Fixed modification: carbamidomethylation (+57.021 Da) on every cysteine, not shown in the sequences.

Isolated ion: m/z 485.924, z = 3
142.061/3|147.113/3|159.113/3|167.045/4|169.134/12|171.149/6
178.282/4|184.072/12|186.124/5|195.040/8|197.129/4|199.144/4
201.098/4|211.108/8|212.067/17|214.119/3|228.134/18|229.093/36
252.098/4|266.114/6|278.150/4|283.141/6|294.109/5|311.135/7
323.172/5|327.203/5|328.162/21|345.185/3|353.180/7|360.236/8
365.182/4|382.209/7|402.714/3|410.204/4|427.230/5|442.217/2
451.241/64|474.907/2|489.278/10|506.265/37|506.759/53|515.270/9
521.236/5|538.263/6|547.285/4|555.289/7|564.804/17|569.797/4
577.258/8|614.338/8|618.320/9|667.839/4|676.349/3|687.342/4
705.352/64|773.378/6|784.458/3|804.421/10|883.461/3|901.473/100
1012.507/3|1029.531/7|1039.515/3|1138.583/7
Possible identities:
1) NNVVQPVSEEGRK (prob. 99%)
Molecular formula: C60H102N20O22 | Theoretical neutral mass: 1454.7478 Da | Explained intensity: 81% | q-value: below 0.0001 | Observed mass: 1454.750 Da
Ion assignments: y1 147.113, PV-CO internal 169.134, VV-CO internal 171.149, NV-CO internal 186.124, PV internal 197.129, VV internal 199.144, a2 201.098, b2-NH3 212.067, NV internal 214.119, VQ internal 228.134, b2 229.093, b3-NH3 311.135, VVQ internal 327.203, b3 328.162, y6++ 353.180, y3 360.236, y7++ 402.714, b4-NH3 410.204, b4 427.230, y8++ 451.241, y4 489.278, y9-H2O++ 506.265, y9-NH3++ 506.759, y9++ 515.270, b5-NH3 538.263, b5 555.289, y10++ 564.804, y11++ 614.338, y5 618.320, y6-H2O 687.342, y6 705.352, y7 804.421, y8-H2O 883.461, y8 901.473, y9-NH3 1012.507, y9 1029.531

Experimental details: The study's record names Homo sapiens and Mus musculus. The study asks how the dioxygenase JMJD5 acts on its targets and identifies arginine hydroxylation of ISY1, which then inhibits PRMT6. These runs analyse ISY1 in the presence of wild-type or catalytically dead JMJD5, in triplicate, presumably to detect the JMJD5-dependent hydroxylation. Recorded for this sample: genotype: JMJD5 wild type. The peptides result from digestion with trypsin. Peptides were fragmented with HCD and the spectra were recorded on Orbitrap Fusion Lumos.